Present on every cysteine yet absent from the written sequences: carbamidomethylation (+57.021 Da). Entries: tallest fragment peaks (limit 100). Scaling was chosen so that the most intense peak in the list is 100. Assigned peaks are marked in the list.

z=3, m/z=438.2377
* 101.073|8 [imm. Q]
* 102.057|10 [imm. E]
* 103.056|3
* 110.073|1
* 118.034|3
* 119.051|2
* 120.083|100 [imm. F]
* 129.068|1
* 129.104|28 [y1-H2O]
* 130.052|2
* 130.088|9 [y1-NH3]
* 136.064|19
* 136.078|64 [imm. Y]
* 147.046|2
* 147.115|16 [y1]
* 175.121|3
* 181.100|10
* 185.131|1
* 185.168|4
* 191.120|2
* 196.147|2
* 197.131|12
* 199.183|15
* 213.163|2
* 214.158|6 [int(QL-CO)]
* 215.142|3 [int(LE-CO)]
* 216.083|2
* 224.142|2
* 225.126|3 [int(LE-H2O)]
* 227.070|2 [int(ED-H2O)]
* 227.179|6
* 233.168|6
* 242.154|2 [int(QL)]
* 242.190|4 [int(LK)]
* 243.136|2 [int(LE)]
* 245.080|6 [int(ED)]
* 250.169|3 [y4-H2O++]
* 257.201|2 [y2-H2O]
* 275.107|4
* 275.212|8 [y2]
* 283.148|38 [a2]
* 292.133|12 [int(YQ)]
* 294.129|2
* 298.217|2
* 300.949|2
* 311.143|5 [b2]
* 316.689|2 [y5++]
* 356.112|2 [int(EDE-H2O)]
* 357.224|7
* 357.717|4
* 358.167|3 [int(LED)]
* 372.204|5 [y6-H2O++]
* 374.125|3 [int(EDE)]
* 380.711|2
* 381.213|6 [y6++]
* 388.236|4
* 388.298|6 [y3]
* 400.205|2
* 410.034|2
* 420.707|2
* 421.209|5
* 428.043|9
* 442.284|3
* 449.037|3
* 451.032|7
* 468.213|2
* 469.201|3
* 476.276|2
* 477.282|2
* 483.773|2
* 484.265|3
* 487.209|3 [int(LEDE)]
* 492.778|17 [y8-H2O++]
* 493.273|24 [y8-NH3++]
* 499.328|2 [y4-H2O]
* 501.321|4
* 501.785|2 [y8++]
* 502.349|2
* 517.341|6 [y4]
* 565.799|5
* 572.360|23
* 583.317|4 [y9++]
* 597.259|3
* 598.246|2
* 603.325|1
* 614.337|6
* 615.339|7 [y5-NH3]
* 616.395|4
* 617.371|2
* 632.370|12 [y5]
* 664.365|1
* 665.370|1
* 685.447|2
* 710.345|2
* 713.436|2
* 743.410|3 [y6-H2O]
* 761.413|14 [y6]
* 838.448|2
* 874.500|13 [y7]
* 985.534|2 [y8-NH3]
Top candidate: FYQLEDELKK, probability 99%
Theoretical neutral mass: 1311.6711 Da
Matched intensity: 66%
Cleavages seen: 9 of 9
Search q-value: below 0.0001
Source protein: histidine kinase (CKN69_08245, A0A2R7ZZ88)
Protein positions: 155-164
Species: Carnobacterium divergens
Observed mass: 1311.691 Da

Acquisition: Conditions of this sample: material: bacterial cells; medium: meat simulation medium; time: exponential growth phase. Proteins were digested with trypsin. For these measurements the instrument was Q Exactive HF-X and fragmentation was done by HCD.